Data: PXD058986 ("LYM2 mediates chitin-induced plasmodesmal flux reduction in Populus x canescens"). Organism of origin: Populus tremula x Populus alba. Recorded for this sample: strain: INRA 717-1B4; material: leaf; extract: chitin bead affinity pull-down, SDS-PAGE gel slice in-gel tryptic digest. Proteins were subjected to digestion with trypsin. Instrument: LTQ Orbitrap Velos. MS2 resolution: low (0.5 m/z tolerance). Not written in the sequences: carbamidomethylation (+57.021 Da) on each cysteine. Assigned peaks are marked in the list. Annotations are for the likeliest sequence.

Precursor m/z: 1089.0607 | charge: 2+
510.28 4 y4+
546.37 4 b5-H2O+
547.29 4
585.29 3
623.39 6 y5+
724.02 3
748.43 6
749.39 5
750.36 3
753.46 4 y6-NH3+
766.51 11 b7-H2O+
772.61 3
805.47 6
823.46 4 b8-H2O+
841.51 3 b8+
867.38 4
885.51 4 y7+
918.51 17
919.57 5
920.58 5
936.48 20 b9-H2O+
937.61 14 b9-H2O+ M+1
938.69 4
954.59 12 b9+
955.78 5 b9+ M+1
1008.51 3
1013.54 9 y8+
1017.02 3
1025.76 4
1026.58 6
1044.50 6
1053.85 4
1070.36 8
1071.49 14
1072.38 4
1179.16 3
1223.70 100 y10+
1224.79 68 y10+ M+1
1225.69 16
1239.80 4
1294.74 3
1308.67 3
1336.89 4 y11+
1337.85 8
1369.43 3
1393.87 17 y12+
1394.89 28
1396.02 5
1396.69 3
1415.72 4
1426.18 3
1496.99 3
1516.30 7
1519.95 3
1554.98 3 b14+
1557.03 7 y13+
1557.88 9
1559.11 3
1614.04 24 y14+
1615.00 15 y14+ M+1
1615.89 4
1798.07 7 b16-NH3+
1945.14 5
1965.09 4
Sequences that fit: {"TTFTIGYGLPLQDFLFESK": 0.99}
Molecular formula: C104H153N21O30 | Monoisotopic mass: 2176.1092 Da | Intensity explained: 59% | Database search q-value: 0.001 | From protein: Uncharacterized protein (D5086_004051, A0ACC4CQ56) | Protein positions: 329-347